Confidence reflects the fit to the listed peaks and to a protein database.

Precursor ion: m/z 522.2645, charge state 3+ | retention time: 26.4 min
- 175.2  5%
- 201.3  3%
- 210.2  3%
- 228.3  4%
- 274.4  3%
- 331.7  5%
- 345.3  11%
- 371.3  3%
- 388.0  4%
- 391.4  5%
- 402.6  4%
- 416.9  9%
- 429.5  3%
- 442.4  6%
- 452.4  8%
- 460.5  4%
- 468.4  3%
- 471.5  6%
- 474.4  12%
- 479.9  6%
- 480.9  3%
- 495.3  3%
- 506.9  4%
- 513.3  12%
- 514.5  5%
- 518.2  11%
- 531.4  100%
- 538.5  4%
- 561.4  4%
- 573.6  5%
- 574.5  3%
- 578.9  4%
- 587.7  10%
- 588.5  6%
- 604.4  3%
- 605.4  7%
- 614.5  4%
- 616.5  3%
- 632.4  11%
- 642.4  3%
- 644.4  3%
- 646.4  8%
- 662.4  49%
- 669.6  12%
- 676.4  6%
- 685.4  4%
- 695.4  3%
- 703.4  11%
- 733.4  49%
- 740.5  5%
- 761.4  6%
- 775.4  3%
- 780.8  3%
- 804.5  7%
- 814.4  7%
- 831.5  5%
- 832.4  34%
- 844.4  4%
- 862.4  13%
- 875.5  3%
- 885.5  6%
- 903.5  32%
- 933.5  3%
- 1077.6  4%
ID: VKYPGSAEAMGEAVR
Chance of being right: 0.99
Could also be: none close
PTMs: none
Formula: C67H109N19O22S
Monoisotopic mass: 1563.7715 Da
Mass error: +0.1 ppm
Share of listed intensity explained: 75%
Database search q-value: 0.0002
Fragment ions:
- 175.2  5% <y1>
- 201.3  3% <unknown>
- 210.2  3% <b2-H2O>
- 228.3  4% <b2>
- 274.4  3% <unknown>
- 331.7  5% <y6(2+)>
- 345.3  11% <y3>
- 371.3  3% <unknown>
- 388.0  4% <unknown>
- 391.4  5% <b3>
- 402.6  4% <unknown>
- 416.9  9% <b8(2+)>
- 429.5  3% <unknown>
- 442.4  6% <unknown>
- 452.4  8% <b9(2+)>
- 460.5  4% <unknown>
- 468.4  3% <unknown>
- 471.5  6% <unknown>
- 474.4  12% <y4>
- 479.9  6% <unknown>
- 480.9  3% <unknown>
- 495.3  3% <unknown>
- 506.9  4% <unknown>
- 513.3  12% <y5-H2O>
- 514.5  5% <unknown>
- 518.2  11% <b10(2+)>
- 531.4  100% <y5>
- 538.5  4% <unknown>
- 561.4  4% <unknown>
- 573.6  5% <unknown>
- 574.5  3% <unknown>
- 578.9  4% <unknown>
- 587.7  10% <y12(2+)>
- 588.5  6% <unknown>
- 604.4  3% <unknown>
- 605.4  7% <unknown>
- 614.5  4% <b6-H2O>
- 616.5  3% <unknown>
- 632.4  11% <b6>
- 642.4  3% <unknown>
- 644.4  3% <y6-H2O>
- 646.4  8% <b13(2+)>
- 662.4  49% <y6>
- 669.6  12% <y13(2+)>
- 676.4  6% <unknown>
- 685.4  4% <b7-H2O>
- 695.4  3% <unknown>
- 703.4  11% <b7>
- 733.4  49% <y7 or y14(2+)>
- 740.5  5% <unknown>
- 761.4  6% <unknown>
- 775.4  3% <unknown>
- 780.8  3% <unknown>
- 804.5  7% <unknown>
- 814.4  7% <unknown>
- 831.5  5% <unknown>
- 832.4  34% <b8>
- 844.4  4% <y8-H2O>
- 862.4  13% <y8>
- 875.5  3% <unknown>
- 885.5  6% <b9-H2O>
- 903.5  32% <b9>
- 933.5  3% <y9>
- 1077.6  4% <y11>

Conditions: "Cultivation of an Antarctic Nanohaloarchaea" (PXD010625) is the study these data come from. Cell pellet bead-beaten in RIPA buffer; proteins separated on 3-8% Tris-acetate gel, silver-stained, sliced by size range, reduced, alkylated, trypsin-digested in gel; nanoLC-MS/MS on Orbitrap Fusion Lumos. Sample conditions: run type: fraction series; organism: Candidatus Nanohaloarchaeum antarcticus with Halorubrum lacusprofundi (enrichment co-culture); material: cells (whole cell protein extract); extract: SDS-PAGE gel slice, in-gel trypsin digest; fraction: gel slice below 52 kDa. enzyme=trypsin. Instrument | Orbitrap Fusion Lumos. Low-resolution MS/MS; allow 0.5 m/z on fragment masses.